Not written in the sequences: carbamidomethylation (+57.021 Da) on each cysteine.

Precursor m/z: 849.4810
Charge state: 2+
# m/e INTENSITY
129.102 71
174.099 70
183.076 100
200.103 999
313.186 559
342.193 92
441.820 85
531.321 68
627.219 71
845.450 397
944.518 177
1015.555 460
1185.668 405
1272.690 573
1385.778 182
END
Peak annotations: 531.321: y4 | 845.450: y7 +AQD | 944.518: y8 +V | 1015.555: y9 +A | 1185.668: y11 +GL | 1272.690: y12 +S | 1385.778: y13 +I | 200.103: b2 +AQ | 313.186: b3 +I | 183.076: b2-NH3
What it could be:
1. AQIISGLAVAQDVKER (confidence 99%)
Molecular formula: C73H128N22O24
Monoisotopic mass: 1696.9472 Da
Protein: Bifunctional protein FolD (folD, A0A060HIF3)
Protein positions: 3-18
Species: Nitrososphaera viennensis
Residues whose order the peaks leave open: A1-Q2, G6-L7, A10-D12, V13-R16

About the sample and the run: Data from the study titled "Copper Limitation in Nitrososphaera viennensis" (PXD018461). The biological material was derived from Nitrososphaera viennensis EN76. Conditions of this sample: strain: EN76; material: cells; treatment: copper limitation (TETA chelator); time: 13 days; extract: TRIzol protein extract. Digested with trypsin. Instrument for these spectra: Q Exactive Plus. These are deconvoluted peaks, so an ion of higher charge, the precursor included, can appear at its 1+ m/z.